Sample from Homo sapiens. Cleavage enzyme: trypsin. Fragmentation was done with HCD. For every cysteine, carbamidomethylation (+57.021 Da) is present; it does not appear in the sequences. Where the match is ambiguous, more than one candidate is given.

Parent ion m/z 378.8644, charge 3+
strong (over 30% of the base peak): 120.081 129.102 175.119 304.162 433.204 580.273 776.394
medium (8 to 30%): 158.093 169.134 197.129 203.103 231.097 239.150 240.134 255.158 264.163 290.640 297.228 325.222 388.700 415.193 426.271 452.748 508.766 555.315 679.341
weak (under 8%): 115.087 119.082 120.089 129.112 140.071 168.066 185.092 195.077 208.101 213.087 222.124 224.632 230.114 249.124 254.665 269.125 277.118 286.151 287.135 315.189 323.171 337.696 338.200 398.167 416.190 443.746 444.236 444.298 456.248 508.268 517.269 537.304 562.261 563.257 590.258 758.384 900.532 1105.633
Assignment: TQ[+0.9840]KPVFEER
Certainty: 99%
Precursor error: -0.3 ppm | Matched intensity: 72% | Protein's organism: Homo sapiens | Measured neutral mass: 1133.571 Da | Order taken from the database: none
Assignments:
* 120.081 = F immonium
* 158.093 = y1-NH3
* 169.134 = PV-CO internal
* 175.119 = y1
* 197.129 = PV internal
* 203.103 = a2
* 208.101 = y3-H2O 2+
* 213.087 = b2-H2O
* 231.097 = b2
* 249.124 = FE-CO internal
* 277.118 = FE internal
* 286.151 = y2-H2O
* 287.135 = y2-NH3
* 290.640 = y4 2+
* 304.162 = y2
* 325.222 = KPV internal
* 388.700 = y6 2+
* 415.193 = y3-H2O
* 433.204 = y3
* 443.746 = y7-H2O 2+
* 444.236 = y7-NH3 2+
* 452.748 = y7 2+
* 456.248 = b4
* 508.268 = y8-H2O 2+
* 508.766 = y8-H2O 2+ isotope
* 517.269 = y8 2+
* 537.304 = b5-H2O
* 555.315 = b5
* 562.261 = y4-H2O
* 580.273 = y4
* 679.341 = y5
* 758.384 = y6-H2O
* 776.394 = y6